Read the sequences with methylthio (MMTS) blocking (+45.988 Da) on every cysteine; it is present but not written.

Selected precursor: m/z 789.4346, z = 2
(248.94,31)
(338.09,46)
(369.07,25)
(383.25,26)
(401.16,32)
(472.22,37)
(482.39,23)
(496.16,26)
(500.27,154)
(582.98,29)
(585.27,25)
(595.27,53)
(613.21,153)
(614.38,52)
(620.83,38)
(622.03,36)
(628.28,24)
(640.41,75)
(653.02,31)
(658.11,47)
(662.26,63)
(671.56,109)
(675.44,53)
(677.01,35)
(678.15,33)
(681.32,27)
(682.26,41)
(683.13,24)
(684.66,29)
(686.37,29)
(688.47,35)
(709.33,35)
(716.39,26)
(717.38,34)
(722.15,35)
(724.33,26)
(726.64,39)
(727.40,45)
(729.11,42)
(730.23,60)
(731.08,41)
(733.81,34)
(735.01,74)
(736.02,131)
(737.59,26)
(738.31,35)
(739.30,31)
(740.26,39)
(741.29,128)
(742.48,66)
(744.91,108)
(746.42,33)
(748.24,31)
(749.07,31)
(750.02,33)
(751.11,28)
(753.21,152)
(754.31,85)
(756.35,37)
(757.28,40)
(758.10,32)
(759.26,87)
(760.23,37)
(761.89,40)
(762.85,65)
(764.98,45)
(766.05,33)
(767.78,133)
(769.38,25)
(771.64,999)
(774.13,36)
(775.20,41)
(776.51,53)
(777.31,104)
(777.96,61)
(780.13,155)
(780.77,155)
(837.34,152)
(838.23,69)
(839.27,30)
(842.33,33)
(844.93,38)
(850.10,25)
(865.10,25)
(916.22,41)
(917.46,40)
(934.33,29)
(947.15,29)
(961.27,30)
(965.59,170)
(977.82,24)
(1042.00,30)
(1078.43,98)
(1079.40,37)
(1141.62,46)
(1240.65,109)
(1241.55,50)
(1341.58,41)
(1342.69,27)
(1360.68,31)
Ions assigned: 338.09 is y3; 369.07 is b4-H2O; 472.22 is a5; 500.27 is b5; 585.27 is a6; 595.27 is b6-H2O; 613.21 is b6; 614.38 is b6 13C; 671.56 is b13(2+); 724.33 is b7-NH3; 736.02 is b14-H2O(2+); 740.26 is y7; 741.29 is b7; 742.48 is b7 13C; 744.91 is b14(2+); 780.13 is precursor-H2O(2+); 837.34 is y8; 965.59 is y9; 1078.43 is y10; 1079.40 is y10 13C; 1141.62 is b11; 1240.65 is b12; 1241.55 is b12 13C; 1341.58 is b13; 1342.69 is b13 13C
Putative peptide: VETGIIKPGM[+15.9949]VVTFA [0.60]; or VETGIIKP[+15.9949]GMVVTFA [0.35]
From protein: Elongation factor 1-alpha (eef-1A.1, P53013)

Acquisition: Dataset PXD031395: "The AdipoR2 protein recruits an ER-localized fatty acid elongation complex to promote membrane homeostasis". The study covers Caenorhabditis elegans and Homo sapiens. Sample conditions: material: whole worms; genotype: HA::PAQR-2 (endogenous tag); extract: anti-HA immunoprecipitate; method: Orbitrap Fusion, CID ion trap. The proteins were cleaved with trypsin. Fragmentation was done with CID. Expect fragment mass errors of up to 0.5 m/z.